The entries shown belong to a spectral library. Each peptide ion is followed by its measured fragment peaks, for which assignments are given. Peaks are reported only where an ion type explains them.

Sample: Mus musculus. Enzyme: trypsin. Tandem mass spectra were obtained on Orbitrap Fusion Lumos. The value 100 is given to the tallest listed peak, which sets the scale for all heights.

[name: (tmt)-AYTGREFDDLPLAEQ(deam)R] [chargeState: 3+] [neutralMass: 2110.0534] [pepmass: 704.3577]
# m/z (Th)	intensity	Ion
102.055	6	immonium E
120.081	13	immonium F
158.092	9	y1-17
175.119	42	y1
183.149	8	internal LP-28
211.144	6	internal LP
230.170	24	tag ion
273.212	6	a1
282.181	6	internal PLA
287.135	7	y2-17
301.207	11	b1
304.161	58	y2
357.692	10	y6^2
389.724	11	b5^2
454.245	6	b6^2
464.270	8	b2
504.241	10	y4
565.317	8	b3
585.292	55	b8^2
617.325	7	y5
642.806	100	b9^2
698.688	11	prec-17^3
699.349	22	b10^2
699.849	26	b10^2+i
714.377	49	y6
747.874	10	b11^2
748.375	13	b11^2+i
761.414	13	b5-17
804.416	13	b12^2
827.461	63	y7
839.934	13	b13^2
840.436	25	b13^2+i
890.456	20	b6-17
904.456	16	b14^2
942.486	37	y8
1057.512	9	y9
1267.578	9	b9-17
1284.604	7	b9
1333.624	6	y11
END
Confidence in the match: 99%

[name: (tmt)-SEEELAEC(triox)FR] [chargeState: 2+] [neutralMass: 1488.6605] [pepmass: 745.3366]
# m/z (Th)	intensity	Ion
112.087	1	immonium R-17
120.081	2	immonium F
157.108	1	y1-18
158.092	4	y1-17
175.119	86	y1
230.170	8	tag ion
289.207	1	a1
304.176	1	y2-18
305.161	6	y2-17
317.202	4	b1
322.187	100	y2
418.250	3	a2
446.244	8	b2
473.181	5	y3
547.292	4	a3
575.287	12	b3
584.213	2	y4-18
676.335	9	a4
686.321	1	b4-18
704.331	35	b4
789.418	8	a5
799.403	1	b5-18
817.413	32	b5
860.456	3	a6
870.440	2	b6-18
888.450	28	b6
989.497	7	a7
999.482	3	b7-18
1017.492	50	b7
END
Confidence in the match: 90%

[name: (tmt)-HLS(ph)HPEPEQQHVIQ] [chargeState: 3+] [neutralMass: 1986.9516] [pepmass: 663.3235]
# m/z (Th)	intensity	Ion
101.071	7	immonium Q
110.071	91	immonium H
147.076	34	y1
230.170	32	tag ion
260.160	23	y2
343.700	19	b4-98^2
355.161	15	internal PEQ
367.229	22	b1
456.747	47	b6-98^2
480.312	17	b2
483.219	15	internal PEQQ
496.287	9	y4
549.333	22	b3-98
569.795	16	b8-98^2
620.278	19	internal PEQQH
633.824	29	b9-98^2
634.326	39	b9-98^2+i
682.813	10	b9^2
686.393	84	b4-98
697.853	86	b10-98^2
698.355	100	b10-98^2+i
709.313	10	internal PEPEQQ
719.346	22	internal PEQQHV
746.842	15	b10^2
766.383	11	b11-98^2
912.487	27	b6-98
978.497	22	y8
END
Confidence in the match: 99%